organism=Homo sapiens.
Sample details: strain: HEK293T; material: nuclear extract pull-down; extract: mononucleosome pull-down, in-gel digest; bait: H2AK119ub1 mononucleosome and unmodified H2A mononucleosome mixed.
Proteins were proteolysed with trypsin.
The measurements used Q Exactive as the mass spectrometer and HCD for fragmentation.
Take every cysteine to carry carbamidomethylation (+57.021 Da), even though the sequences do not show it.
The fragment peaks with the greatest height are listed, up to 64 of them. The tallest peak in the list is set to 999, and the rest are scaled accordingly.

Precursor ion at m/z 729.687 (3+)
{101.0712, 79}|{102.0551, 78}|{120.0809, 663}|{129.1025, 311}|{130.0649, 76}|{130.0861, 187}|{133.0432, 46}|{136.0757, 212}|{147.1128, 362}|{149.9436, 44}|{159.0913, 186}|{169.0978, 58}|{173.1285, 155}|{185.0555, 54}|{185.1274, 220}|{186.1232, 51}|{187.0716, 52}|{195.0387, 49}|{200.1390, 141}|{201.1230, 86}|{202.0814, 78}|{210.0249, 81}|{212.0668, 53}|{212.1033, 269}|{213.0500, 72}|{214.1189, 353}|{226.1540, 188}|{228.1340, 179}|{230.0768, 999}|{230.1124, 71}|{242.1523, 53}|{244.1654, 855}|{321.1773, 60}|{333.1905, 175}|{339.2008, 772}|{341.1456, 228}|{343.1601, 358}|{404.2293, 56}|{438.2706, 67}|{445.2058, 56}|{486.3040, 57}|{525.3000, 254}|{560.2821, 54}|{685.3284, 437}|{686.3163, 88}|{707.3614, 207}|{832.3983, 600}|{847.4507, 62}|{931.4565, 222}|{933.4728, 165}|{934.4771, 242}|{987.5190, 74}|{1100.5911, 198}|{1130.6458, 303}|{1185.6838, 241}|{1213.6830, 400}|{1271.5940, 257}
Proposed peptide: DNLFGGVVNPNEVFCSVPGR(+10.01) [99%]
PTMs: a heavy SILAC label on R20 | Explained intensity: 55% | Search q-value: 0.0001 | From protein: Transcription factor AP-2-alpha (TFAP2A, P05549) | Residues: 198-217 | Taxon: Homo sapiens | Stretches of unproven order: D1-N2, F4-N9, P10-E12
Peaks accounted for: immonium E = 102.0551, immonium F = 120.0809, immonium C(cam) = 133.0432, y1 = 185.1274, int VN-CO = 186.1232, int NL-CO = 200.1390, a2 = 202.0814, b2-H2O = 212.0668, int NP = 212.1033, b2-NH3 = 213.0500, int VN = 214.1189, int NL = 228.1340, b2 = 230.0768, y2 = 242.1523, y3 = 339.2008, int PNE = 341.1456, b3 = 343.1601, y4 = 438.2706, y5 = 525.3000, y6 = 685.3284, b7-NH3 = 686.3163, y7 = 832.3983, y8 = 931.4565, y11 = 1271.5940